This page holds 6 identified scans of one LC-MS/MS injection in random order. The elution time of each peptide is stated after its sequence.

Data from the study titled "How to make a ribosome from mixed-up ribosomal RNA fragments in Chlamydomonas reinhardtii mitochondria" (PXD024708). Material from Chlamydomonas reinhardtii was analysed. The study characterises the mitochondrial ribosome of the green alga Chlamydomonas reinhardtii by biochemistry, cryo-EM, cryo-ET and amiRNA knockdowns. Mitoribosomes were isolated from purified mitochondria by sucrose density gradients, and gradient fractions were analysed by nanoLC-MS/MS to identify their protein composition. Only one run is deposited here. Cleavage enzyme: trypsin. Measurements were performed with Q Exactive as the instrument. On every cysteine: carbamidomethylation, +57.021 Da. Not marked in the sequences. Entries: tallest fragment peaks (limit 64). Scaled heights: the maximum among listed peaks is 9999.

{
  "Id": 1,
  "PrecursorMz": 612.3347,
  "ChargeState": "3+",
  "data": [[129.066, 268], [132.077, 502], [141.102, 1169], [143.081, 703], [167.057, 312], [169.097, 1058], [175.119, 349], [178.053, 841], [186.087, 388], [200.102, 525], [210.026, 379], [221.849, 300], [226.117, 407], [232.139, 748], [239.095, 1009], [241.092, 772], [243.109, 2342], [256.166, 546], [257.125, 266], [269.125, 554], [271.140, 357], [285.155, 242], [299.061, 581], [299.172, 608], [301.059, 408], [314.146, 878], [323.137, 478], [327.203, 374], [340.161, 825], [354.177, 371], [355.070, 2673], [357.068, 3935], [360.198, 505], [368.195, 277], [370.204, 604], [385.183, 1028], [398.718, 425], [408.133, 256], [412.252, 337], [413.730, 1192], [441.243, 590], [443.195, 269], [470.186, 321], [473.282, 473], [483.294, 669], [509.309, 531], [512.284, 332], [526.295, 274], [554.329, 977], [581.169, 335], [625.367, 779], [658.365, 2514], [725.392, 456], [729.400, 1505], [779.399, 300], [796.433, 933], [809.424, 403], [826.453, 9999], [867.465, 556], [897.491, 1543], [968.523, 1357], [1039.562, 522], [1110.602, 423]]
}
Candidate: GGQAAGAVLAAAAPAGQLQGR
Estimated confidence: 99%
Close rivals: -
Peak annotations: 826.453 (y8), 658.365 (y6), 243.109 (b3), 897.491 (y9), 729.400 (y7), 968.523 (y10), 413.730 (y8++), 141.102 (internal AP-CO), 169.097 (internal AP), 385.183 (b5), 796.433 (b10), 314.146 (b4), 232.139 (y2), 143.081 (internal AA), 299.172 (internal GQL), 867.465 (b11), 256.166 (internal LAA), 200.102 (internal QA), 1039.562 (y11), 360.198 (y3), 473.282 (y4), 725.392 (b9), 1110.602 (y12), 226.117 (internal PAG), 809.424 (y8-NH3), 186.087 (internal GQ), 327.203 (internal LAAA), 354.177 (internal PAGQ), 271.140 (internal QAA), 175.119 (y1), 779.399 (b10-NH3), 129.066 (internal AG), 257.125 (internal GQA), 285.155 (internal AAAA)
tR = 91.4 min

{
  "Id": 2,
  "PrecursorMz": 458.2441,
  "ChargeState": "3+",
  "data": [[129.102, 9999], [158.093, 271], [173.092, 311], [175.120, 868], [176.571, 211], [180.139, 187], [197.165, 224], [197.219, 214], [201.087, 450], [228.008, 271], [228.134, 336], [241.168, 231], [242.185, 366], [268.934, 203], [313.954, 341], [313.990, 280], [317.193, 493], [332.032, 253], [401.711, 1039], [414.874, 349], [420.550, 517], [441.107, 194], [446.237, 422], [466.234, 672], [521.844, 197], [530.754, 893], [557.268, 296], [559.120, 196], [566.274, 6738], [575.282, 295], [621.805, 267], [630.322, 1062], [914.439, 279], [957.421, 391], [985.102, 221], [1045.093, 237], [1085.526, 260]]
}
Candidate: LKAEEAREEAAR
Estimated confidence: 99%
Close rivals: -
Peak annotations: 566.274 (y10++), 630.322 (y11++), 401.711 (y7++), 530.754 (y9++), 175.120 (y1), 466.234 (y8++), 420.550 (y11+++), 317.193 (y3), 201.087 (internal AE), 446.237 (y4), 242.185 (b2), 173.092 (internal AE-CO), 557.268 (y5-H2O), 575.282 (y5), 914.439 (y8-NH3), 158.093 (y1-NH3), 621.805 (y11-NH3++)
tR = 31.5 min

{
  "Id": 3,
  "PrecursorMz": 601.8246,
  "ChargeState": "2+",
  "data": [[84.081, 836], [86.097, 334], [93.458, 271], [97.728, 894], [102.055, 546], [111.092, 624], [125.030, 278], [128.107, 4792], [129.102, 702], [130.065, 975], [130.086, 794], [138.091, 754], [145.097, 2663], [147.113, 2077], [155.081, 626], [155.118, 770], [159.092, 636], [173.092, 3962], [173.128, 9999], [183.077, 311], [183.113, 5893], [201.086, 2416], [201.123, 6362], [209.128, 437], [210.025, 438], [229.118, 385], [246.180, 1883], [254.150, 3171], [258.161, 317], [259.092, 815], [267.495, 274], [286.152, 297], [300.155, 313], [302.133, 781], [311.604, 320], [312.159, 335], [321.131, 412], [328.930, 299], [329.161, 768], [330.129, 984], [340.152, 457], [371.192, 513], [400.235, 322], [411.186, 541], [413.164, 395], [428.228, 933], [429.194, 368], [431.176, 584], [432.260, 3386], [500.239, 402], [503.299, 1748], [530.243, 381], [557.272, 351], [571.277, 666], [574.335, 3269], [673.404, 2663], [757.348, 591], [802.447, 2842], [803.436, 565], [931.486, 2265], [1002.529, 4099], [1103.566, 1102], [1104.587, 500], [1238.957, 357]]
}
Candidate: VTAEEVAAWVK
Estimated confidence: 99%
Close rivals: -
Peak annotations: 173.128 (a2), 201.123 (b2), 183.113 (b2-H2O), 1002.529 (y9), 173.092 (internal TA), 432.260 (y3), 574.335 (y5), 254.150 (b3-H2O), 802.447 (y7), 145.097 (internal TA-CO), 673.404 (y6), 201.086 (internal AE), 931.486 (y8), 147.113 (y1), 246.180 (y2), 503.299 (y4), 1103.566 (y10), 330.129 (internal AEE), 428.228 (internal VAAW), 84.081 (imm K-NH3), 259.092 (internal EE), 130.086 (y1-NH3), 302.133 (internal TAE), 329.161 (internal AAW), 129.102 (y1-H2O), 159.092 (imm W), 155.081 (internal TA-H2O), 431.176 (internal TAEE), 102.055 (imm E), 371.192 (internal EVAA), 229.118 (internal EV), 530.243 (b5), 258.161 (internal WV-CO), 300.155 (internal EVA), 183.077 (internal AE-H2O), 286.152 (internal WV)
tR = 109.0 min

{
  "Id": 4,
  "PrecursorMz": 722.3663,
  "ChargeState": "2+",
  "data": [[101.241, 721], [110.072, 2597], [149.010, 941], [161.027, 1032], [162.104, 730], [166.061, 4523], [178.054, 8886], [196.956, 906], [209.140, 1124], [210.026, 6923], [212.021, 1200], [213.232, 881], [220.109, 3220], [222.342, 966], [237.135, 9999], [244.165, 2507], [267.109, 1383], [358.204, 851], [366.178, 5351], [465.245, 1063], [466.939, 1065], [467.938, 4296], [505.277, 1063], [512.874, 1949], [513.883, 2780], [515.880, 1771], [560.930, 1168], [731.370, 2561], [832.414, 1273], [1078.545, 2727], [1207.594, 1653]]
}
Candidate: VHEVFTPEFNPK
Estimated confidence: 99%
Close rivals: -
Peak annotations: 237.135 (b2), 366.178 (b3), 1078.545 (y9), 110.072 (imm H), 731.370 (y6), 244.165 (y2), 1207.594 (y10), 267.109 (internal HE), 832.414 (y7), 209.140 (a2), 465.245 (b4), 505.277 (y4), 358.204 (y3)
tR = 76.6 min

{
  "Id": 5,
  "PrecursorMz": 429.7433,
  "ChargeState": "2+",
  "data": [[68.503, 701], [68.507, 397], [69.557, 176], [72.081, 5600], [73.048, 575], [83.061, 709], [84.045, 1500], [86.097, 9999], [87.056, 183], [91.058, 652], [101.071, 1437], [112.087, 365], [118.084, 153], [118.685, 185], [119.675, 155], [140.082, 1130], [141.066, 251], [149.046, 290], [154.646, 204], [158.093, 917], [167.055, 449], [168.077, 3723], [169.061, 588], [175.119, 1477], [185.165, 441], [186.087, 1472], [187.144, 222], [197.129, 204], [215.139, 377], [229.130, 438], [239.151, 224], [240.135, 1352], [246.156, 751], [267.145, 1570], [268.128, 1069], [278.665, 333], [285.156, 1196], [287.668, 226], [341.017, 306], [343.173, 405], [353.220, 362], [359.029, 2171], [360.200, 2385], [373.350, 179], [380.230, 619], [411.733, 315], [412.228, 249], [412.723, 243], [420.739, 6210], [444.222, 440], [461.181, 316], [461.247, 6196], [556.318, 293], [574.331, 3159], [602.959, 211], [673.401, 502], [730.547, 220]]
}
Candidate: QGVLTNAR
Estimated confidence: 99%
Close rivals: -
Peak annotations: 86.097 (imm L/I), 420.739 (p-H2O++), 461.247 (y4), 72.081 (imm V), 168.077 (b2-H2O), 574.331 (y5), 360.200 (y3), 267.145 (b3-H2O), 84.045 (imm Q-NH3), 175.119 (y1), 186.087 (b2), 101.071 (a1), 285.156 (b3), 268.128 (b3-NH3), 158.093 (a2), 246.156 (y2), 380.230 (b4-H2O), 169.061 (b2-NH3), 673.401 (y6), 444.222 (y4-NH3), 229.130 (y2-NH3), 343.173 (y3-NH3), 215.139 (internal LT), 112.087 (imm R-NH3), 278.665 (y5-H2O++), 556.318 (y5-H2O), 287.668 (y5++), 187.144 (internal LT-CO), 197.129 (internal LT-H2O), 87.056 (imm N)
tR = 28.7 min

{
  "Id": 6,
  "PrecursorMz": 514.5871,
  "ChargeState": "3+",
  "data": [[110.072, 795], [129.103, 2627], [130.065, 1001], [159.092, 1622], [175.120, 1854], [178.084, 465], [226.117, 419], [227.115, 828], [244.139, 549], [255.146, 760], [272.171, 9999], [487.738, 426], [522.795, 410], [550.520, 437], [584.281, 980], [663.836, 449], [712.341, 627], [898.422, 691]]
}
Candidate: SRPAGDQWEKDPR
Estimated confidence: 99%
Close rivals: -
Peak annotations: 272.171 (y2), 175.120 (y1), 159.092 (imm W), 584.281 (b6), 227.115 (b2-NH3), 255.146 (y2-NH3), 898.422 (b8), 712.341 (b7), 244.139 (b2), 226.117 (internal PAG)
tR = 43.8 min